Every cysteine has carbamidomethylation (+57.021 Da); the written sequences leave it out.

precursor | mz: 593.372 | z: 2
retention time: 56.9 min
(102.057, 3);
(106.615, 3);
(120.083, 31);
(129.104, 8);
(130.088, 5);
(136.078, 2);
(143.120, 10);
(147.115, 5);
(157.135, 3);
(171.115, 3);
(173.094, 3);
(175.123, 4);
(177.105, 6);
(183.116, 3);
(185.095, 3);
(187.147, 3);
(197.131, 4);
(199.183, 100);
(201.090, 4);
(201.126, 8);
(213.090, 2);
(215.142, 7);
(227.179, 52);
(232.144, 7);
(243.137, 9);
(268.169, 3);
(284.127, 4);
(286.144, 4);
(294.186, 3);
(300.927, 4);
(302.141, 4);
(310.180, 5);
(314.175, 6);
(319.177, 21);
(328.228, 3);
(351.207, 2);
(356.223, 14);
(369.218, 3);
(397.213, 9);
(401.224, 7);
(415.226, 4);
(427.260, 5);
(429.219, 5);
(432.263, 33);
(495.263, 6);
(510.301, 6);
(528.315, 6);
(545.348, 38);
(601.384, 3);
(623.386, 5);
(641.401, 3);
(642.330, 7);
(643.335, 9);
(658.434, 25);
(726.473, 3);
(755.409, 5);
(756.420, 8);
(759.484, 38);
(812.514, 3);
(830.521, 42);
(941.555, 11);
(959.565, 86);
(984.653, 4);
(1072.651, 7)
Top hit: LLEATLLLSGR, probability 99%
Theoretical neutral mass: 1184.7129 Da | Explained intensity: 77% | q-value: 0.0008 | Source protein: 3-dehydroquinate dehydratase (aroD, A0A1D2KP01) | Organism: Brochothrix thermosphacta | Neutral mass: 1184.729 Da | Order not fixed by the main ion series: none
Identified fragments: 175.12 [y_1 +R]; 232.14 [y_2 +G]; 319.18 [y_3 +S]; 432.26 [y_4 +L]; 545.35 [y_5 +L]; 658.43 [y_6 +L]; 759.48 [y_7 +T]; 830.52 [y_8 +A]; 959.57 [y_9 +E]; 1072.65 [y_10 +L]; 227.18 [b_2 +LL]; 356.22 [b_3 +E]; 427.26 [b_4 +A]; 528.32 [b_5 +T]; 641.40 [y_6-NH3]; 812.51 [y_8-H2O]; 941.56 [y_9-H2O]; 510.30 [b_5-H2O]; 623.39 [b_6-H2O]; 199.18 [a_2]; 328.23 [a_3]; 173.09 [int AT]; 183.12 [int LS-H2O]; 187.15 [int TL-CO]; 197.13 [int TL-H2O]; 201.09 [int EA]; 201.13 [int LS]; 215.14 [int TL]; 243.14 [int LE]; 284.13 [int EAT-H2O]; 302.14 [int EAT]; 314.18 [int LEA]; 415.23 [int LEAT]; 102.06 [immonium E]

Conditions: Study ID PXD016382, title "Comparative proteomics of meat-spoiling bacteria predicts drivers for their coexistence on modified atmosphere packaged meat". Sample conditions: material: bacterial cells; medium: meat simulation medium; time: exponential growth phase. Protein cleavage by trypsin. Mass spectrometer: Q Exactive HF-X. Fragmentation method: HCD.